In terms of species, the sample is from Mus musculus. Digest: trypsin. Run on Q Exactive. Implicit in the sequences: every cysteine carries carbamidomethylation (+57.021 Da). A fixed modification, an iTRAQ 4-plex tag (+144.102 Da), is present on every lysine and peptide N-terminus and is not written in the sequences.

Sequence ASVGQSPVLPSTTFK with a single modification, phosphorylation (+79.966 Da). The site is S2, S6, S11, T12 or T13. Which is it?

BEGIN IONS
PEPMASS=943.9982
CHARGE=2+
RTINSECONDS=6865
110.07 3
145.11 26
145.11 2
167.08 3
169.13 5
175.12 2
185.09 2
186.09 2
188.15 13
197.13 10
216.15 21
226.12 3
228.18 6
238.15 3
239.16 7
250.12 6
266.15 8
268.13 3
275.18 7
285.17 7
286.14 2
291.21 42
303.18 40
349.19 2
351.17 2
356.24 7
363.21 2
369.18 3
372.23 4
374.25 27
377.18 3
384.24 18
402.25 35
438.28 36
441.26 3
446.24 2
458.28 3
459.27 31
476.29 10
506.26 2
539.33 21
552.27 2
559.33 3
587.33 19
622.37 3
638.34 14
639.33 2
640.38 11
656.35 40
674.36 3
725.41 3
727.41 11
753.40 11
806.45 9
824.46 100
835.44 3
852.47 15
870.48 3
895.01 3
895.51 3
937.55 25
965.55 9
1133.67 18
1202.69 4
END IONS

Site = S6; peptide = ASVGQS[+79.9663]PVLPSTTFK. A fit to b2 at 303.18, b3 at 402.25 and b4 at 459.27 is obtained with S6 and not with S2. It is S6, and not S11, that fits y6 at 824.46, y7 at 937.55 and y9 at 1133.67. The ion evidence from y6 at 824.46, y7 at 937.55 and y9 at 1133.67 matches a modified S6 and not a modification on T12.

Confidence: 0.99
Ion assignments: {"y6": 824.46, "y1": 291.21, "b6-H3PO4": 656.35, "b2": 303.18, "y2": 438.28, "b3": 402.25, "b4": 459.27, "a3": 374.25, "whole tag": 145.11, "y7": 937.55, "y3": 539.33, "b1": 216.15, "b5": 587.33, "y9": 1133.67, "b3-H2O": 384.24, "b8-H3PO4": 852.47, "a1": 188.15, "y4": 640.38, "b7-H3PO4": 753.40, "y5": 727.41, "int PV": 197.13, "y6-H2O": 806.45, "b9-H3PO4": 965.55, "b2-H2O": 285.17, "a2": 275.18, "int PV-CO": 169.13, "y10-H3PO4": 1202.69, "a5": 559.33, "int PS-H2O": 167.08, "precursor-H3PO4 2+ M+1": 895.51, "int PST-H2O": 268.13, "precursor-H3PO4 2+": 895.01, "y4-H2O": 622.37, "b4-H2O": 441.26, "int PS": 185.09, "int PST": 286.14, "int GQ": 186.09}